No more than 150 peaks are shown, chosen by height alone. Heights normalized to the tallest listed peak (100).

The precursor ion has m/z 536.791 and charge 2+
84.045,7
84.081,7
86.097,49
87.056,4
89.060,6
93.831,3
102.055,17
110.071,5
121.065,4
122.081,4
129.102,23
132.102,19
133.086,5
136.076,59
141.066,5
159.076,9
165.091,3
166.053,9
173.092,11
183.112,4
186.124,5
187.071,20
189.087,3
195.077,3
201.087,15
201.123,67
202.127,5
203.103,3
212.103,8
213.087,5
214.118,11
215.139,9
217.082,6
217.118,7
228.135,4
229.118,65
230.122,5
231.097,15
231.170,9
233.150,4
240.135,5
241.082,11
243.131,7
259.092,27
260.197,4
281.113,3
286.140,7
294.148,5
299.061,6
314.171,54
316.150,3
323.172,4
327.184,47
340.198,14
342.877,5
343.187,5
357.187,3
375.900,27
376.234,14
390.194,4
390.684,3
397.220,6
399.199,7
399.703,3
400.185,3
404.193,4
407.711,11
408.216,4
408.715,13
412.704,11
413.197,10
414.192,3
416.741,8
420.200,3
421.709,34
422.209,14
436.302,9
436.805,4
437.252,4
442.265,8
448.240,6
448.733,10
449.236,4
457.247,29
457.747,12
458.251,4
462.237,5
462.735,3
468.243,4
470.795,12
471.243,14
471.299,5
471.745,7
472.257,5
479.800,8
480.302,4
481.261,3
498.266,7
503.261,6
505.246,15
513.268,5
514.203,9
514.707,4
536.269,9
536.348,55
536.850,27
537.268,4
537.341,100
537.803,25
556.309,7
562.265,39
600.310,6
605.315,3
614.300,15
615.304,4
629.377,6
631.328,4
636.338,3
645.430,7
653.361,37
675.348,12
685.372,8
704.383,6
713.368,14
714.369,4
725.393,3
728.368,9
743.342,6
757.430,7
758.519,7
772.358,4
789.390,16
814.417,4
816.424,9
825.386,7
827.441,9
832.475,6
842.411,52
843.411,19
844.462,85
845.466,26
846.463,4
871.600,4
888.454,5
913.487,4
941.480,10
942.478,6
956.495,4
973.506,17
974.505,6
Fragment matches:
m/z 132.102: y1
m/z 231.170: y2
m/z 629.377: y5
m/z 757.430: y6
m/z 844.462: y7
m/z 973.506: y8
m/z 229.118: b2
m/z 316.150: b3
m/z 600.310: b5
m/z 728.368: b6
m/z 842.411: b7
m/z 421.709: b7++
m/z 941.480: b8
m/z 471.243: b8++
m/z 827.441: y7-NH3
m/z 825.386: b7-NH3
m/z 412.704: b7-H2O++
m/z 413.197: b7-NH3++
m/z 462.237: b8-H2O++
m/z 201.123: a2
m/z 814.417: a7
m/z 913.487: a8
m/z 84.045: imm. E-H2O
m/z 86.097: imm. L/I
m/z 87.056: imm. N
m/z 102.055: imm. E
m/z 202.127: a2 M+1
m/z 230.122: b2 M+1
m/z 422.209: b7++ M+1
m/z 462.735: b8-H2O++ M+1
m/z 471.745: b8++ M+1
m/z 843.411: b7 M+1
m/z 845.466: y7 M+1
m/z 846.463: y7 M+2
m/z 942.478: b8 M+1
m/z 974.505: y8 M+1
Top candidate: VESQRQNVL [high, 99%]
Modifications: none
Calculated monoisotopic mass: 1071.5673 Da
Intensity explained: 34%
Bond coverage: 8 of 8
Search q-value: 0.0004
Source protein: E3 ubiquitin-protein ligase TRIM11 (TRIM11, Q96F44)
Organism: Homo sapiens
Precursor neutral mass: 1071.567 Da

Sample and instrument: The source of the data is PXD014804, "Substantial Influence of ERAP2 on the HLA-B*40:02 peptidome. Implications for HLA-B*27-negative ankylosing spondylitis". The analysed material came from Homo sapiens. HLA class I peptides immunopurified from 1x10^9 cells with W6/32 antibody, eluted with 1% TFA, 5 kDa filtered; Reprosil C18-Aqua capillary column, 180 min 7-40% acetonitrile gradient, Q Exactive Plus data-dependent MS/MS. The sample: strain: HMy2.C1R transfected with HLA-B*40:02; material: B lymphoblastoid cells; extract: HLA class I-bound peptides (W6/32 immunoaffinity, acid elution). The peptides were measured without protease digestion. Method used for fragmentation: HCD.